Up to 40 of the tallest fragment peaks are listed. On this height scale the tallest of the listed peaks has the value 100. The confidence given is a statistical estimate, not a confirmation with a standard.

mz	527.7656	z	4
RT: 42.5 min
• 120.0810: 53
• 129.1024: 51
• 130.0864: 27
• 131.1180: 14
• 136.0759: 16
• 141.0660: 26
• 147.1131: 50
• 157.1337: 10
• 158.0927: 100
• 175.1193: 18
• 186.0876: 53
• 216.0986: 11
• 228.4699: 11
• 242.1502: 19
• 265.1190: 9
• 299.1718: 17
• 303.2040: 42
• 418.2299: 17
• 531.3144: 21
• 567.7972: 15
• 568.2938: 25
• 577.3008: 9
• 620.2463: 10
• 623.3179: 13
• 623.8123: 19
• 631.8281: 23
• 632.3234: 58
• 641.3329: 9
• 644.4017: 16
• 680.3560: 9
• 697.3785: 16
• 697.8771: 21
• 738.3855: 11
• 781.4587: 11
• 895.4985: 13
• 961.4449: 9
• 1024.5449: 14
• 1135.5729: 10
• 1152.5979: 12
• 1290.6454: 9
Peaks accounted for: 120.0810 -> imm. F; 158.0927 -> y1-NH3+; 175.1193 -> y1+; 216.0986 -> b2+
Potential peptides:
* SQFDSLEDHQKETFLKR - 0.60
Observed mass: 2107.033 Da
Probable co-eluting peptide: NALQQENHIIDGVK, charge 3, m/z 526.95; its peaks: 147.1131 -> y1+; 186.0876 -> b2+; 299.1718 -> b3+; 303.2040 -> y3+; 418.2299 -> y4+; 531.3144 -> y5+; 644.4017 -> y6+; 781.4587 -> y7+; 895.4985 -> y8+; 1024.5449 -> y9+; 1152.5979 -> y10+

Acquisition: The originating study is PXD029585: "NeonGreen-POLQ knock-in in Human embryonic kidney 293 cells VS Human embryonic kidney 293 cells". The biological material was derived from Homo sapiens. Proteins were digested with trypsin. Spectra from Orbitrap Exploris 480, fragmentation method HCD.